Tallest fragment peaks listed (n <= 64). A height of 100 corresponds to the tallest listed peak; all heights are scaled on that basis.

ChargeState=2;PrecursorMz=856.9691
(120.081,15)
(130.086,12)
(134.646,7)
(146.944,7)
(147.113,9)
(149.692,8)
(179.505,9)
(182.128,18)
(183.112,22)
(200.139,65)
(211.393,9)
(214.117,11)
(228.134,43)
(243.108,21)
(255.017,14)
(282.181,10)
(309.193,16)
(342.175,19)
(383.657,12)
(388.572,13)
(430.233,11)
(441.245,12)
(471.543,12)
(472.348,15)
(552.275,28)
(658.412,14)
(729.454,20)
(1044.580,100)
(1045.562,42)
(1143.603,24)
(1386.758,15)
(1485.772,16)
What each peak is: y9 1044.580, a2 200.139, b2 228.134, b5-NH3 552.275, internal NQ 243.108, y7 729.454, internal VNQ 342.175, b3-H2O 309.193, y4 472.348, y6 658.412, b4 441.245, y1-NH3 130.086, internal VN 214.117, y1 147.113
Putative IDs:
1. QVVNQVWEAADVLIK via the M+1 peak: 90%
Formula: C78H126N20O23; Share of listed intensity explained: 59%; Bonds covered: 7 of 14; Protein match: E3 ubiquitin-protein ligase HUWE1 (HUWE1, Q7Z6Z7); Residues: 1483-1497; Organism: Homo sapiens; Residues whose order the peaks leave open: Q1-V2, V3-N4, Q5-V6, W7-E8, A10-D11, V12-I14

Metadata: Sample origin: Homo sapiens. Protease used: trypsin. Peptide fragmentation: HCD.